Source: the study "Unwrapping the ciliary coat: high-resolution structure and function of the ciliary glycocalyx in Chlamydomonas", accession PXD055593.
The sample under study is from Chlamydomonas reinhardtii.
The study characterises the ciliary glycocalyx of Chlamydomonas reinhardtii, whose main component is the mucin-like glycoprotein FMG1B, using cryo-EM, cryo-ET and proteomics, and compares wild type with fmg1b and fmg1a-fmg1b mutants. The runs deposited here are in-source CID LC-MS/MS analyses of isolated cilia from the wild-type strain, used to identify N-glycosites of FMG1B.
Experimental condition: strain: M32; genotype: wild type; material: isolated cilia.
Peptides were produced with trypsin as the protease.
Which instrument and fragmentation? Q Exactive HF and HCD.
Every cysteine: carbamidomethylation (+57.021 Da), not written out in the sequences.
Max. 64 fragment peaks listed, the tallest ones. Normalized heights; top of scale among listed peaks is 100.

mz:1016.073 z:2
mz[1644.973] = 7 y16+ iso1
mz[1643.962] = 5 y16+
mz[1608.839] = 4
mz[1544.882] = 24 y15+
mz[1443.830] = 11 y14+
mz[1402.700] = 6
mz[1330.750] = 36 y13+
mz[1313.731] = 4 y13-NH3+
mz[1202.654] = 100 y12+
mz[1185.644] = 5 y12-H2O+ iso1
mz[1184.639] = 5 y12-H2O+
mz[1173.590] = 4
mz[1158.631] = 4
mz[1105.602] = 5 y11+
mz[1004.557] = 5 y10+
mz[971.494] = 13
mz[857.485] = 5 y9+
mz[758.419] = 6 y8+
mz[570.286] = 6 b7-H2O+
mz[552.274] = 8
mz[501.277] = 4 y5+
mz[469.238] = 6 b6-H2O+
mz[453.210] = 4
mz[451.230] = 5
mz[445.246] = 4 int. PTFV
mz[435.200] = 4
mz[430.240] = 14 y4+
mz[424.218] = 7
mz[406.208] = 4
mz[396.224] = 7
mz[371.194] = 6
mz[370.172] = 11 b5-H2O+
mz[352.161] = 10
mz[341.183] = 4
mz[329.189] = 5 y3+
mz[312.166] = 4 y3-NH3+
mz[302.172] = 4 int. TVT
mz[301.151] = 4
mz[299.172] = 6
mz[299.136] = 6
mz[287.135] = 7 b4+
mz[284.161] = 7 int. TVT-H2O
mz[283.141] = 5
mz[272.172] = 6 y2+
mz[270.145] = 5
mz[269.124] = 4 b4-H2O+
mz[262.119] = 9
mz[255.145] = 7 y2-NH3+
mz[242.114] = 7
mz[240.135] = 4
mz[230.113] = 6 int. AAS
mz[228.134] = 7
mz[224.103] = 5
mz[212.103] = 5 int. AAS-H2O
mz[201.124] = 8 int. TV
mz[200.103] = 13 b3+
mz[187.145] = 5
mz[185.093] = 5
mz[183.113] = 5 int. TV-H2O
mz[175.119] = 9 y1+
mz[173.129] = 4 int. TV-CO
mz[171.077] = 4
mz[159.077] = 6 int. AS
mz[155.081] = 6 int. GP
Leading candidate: GAASTVTIKPTFVSAVATGPR - 99%
Mods: none; Chemical formula: C90H151N25O28; Bond coverage: 16 of 20; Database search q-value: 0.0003; Peptide ends: one end was not made by the enzyme; Order not shown by the fragments: G1-A3, S14-V16